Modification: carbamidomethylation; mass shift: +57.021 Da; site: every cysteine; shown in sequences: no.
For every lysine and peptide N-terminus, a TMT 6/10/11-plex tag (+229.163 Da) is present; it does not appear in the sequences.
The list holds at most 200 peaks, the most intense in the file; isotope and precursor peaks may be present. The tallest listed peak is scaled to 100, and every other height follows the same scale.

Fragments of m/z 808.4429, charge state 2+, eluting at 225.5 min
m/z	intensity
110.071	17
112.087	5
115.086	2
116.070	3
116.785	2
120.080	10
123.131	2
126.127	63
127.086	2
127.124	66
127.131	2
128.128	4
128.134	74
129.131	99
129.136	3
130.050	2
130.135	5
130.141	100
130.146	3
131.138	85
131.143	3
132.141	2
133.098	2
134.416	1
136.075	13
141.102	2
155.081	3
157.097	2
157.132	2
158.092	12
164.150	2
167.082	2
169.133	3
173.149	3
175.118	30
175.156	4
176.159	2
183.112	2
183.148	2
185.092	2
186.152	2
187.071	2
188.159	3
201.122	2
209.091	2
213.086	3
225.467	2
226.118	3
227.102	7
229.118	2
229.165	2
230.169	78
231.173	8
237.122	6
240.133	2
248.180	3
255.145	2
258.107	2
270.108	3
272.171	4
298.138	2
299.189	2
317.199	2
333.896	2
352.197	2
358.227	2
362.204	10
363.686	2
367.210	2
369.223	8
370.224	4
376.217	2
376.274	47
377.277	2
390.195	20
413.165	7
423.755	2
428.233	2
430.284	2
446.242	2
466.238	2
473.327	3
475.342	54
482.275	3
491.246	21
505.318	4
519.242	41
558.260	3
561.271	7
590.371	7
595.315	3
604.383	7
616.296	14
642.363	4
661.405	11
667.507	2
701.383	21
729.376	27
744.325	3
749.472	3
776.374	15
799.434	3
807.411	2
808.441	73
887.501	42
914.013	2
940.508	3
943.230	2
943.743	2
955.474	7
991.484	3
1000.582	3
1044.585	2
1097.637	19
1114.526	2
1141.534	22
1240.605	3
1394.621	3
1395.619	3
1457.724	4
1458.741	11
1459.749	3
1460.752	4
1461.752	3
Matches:
  CEPLPEADVK (0.99)
Modifications: only the fixed ones
Formula: C65[13C]8H120N14[15N]2O22S
Monoisotopic mass: 1614.8693 Da
Intensity explained: 77%
Cleavages seen: 8 of 9
Protein: Serine/threonine-protein phosphatase (CHLRE_03g199983v5, A8JBP0)
Order taken from the database: P5-E6
Assigned peaks: 130.141 tag reporter | 129.131 tag reporter | 131.138 tag reporter | 230.169 intact tag | 128.134 tag reporter | 808.441 prec^2 | 127.124 tag reporter | 126.127 tag reporter | 475.342 y2 | 376.274 y1 | 887.501 y6 | 519.242 b2 | 729.376 b4 | 1141.534 b8 | 491.246 a2 | 701.383 a4 | 390.195 b1 | 1097.637 y8 | 616.296 b3 | 661.405 y4 | 362.204 a1 | 231.173 intact tag iso1 | 590.371 y3 | 413.165 int. PEAD | 955.474 b6 | 227.102 int. EP | 130.135 tag reporter | 128.128 tag reporter | 130.146 tag reporter | 131.143 tag reporter | 129.136 tag reporter | 799.434 prec-H2O^2 | 1240.605 b9 | 1000.582 y7 | 298.138 int. PEA | 127.131 tag reporter | 209.091 int. EP-H2O | 187.071 int. AD | 377.277 y1 iso1 | 132.141 tag reporter iso1

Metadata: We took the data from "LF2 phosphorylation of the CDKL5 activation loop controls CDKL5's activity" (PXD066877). The material is from Chlamydomonas reinhardtii. Flagella proteins separated by SDS-PAGE, in-gel trypsin digestion, TMT 6-plex labelling, high-pH reversed-phase fractionation (8 fractions) or Fe-NTA phosphopeptide enrichment; nanoLC C18 on Q Exactive Plus or Orbitrap Fusion. The sample: method: TMT 6-plex, Q Exactive Plus. Peptides were generated by digestion with trypsin. MS/MS fragmentation: HCD.